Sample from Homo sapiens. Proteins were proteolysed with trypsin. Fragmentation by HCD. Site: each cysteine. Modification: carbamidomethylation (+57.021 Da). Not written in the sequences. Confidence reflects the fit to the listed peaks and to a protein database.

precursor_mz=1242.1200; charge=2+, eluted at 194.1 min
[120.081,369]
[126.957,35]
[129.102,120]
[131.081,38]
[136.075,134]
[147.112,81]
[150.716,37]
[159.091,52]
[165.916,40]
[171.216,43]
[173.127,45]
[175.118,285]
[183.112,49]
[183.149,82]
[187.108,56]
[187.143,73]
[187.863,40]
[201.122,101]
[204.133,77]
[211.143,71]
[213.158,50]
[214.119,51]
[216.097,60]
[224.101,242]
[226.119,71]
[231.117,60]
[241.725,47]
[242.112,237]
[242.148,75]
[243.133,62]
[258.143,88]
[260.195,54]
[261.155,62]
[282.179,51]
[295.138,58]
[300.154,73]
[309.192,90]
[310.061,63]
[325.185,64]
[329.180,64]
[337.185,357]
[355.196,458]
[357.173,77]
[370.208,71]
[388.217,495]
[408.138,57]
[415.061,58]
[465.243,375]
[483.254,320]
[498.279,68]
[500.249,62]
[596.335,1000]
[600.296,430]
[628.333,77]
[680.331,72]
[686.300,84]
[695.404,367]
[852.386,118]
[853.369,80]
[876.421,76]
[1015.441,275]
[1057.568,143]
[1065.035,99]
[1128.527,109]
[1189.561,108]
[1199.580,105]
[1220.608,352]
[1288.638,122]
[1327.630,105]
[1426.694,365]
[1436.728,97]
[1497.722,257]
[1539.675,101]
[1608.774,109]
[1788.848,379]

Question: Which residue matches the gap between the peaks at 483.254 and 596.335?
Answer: The gap is 113.081, which matches leucine or isoleucine (L/I), residue mass 113.084.

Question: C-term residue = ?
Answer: K, that is, lysine.

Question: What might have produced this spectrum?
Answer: [+43.0058]-PTLQLVYQAVQALYHDPDPSGK (99%)

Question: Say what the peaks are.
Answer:
m/z 147.112: y1
m/z 204.133: y2
m/z 388.217: y4
m/z 600.296: y6
m/z 852.386: y8
m/z 1015.441: y9
m/z 1128.527: y10
m/z 1199.580: y11
m/z 1327.630: y12
m/z 1426.694: y13
m/z 1497.722: y14
m/z 1788.848: y16
m/z 1065.035: y19^2+
m/z 242.112: b2
m/z 355.196: b3
m/z 483.254: b4
m/z 596.335: b5
m/z 695.404: b6
m/z 1057.568: b9
m/z 129.102: y1-H2O
m/z 187.108: y2-NH3
m/z 370.208: y4-H2O
m/z 1608.774: y15-NH3
m/z 224.101: b2-H2O
m/z 337.185: b3-H2O
m/z 465.243: b4-H2O
m/z 214.119: a2
m/z 213.158: int LV
m/z 242.148: int LQ
m/z 136.075: Y immonium